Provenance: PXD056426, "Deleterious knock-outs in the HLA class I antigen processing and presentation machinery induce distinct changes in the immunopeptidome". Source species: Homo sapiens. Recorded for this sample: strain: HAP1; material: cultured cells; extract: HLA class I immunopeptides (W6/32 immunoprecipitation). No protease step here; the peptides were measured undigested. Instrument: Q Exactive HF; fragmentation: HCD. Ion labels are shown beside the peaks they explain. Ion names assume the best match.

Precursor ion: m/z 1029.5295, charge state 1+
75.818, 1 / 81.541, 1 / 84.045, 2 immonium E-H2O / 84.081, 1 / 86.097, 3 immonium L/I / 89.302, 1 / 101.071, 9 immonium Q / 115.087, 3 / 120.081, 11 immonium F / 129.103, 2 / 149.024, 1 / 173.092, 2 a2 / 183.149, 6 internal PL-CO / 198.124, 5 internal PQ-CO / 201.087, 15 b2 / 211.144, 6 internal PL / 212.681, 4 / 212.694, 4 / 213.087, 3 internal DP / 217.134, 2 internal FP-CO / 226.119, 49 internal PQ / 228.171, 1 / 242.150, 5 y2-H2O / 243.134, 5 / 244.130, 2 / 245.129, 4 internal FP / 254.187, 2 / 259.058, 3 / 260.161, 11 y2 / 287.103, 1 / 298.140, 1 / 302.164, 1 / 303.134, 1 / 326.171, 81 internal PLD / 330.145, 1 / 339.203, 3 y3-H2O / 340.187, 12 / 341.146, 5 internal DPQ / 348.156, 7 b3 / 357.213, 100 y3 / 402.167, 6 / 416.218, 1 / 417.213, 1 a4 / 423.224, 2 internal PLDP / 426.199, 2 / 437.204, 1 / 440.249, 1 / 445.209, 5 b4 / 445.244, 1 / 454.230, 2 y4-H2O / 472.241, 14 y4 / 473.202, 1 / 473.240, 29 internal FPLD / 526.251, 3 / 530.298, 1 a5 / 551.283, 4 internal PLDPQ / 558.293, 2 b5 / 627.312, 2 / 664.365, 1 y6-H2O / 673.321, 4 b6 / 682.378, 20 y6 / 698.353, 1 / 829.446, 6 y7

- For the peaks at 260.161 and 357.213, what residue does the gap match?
  The peaks are 97.052 apart, matching proline (P) with residue mass 97.053.

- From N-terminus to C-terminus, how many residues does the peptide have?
  Peptide length = 9 residues.

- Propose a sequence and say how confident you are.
  AEFPLDPQL, 99%

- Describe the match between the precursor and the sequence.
  The computed m/z is 1029.5251; the error is therefore +4.2 ppm.

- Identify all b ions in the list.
  b2, b3, b4, b5 and b6.

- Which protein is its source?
  ATP-dependent RNA helicase DHX15 (DHX15, O43143), residues 563 to 571.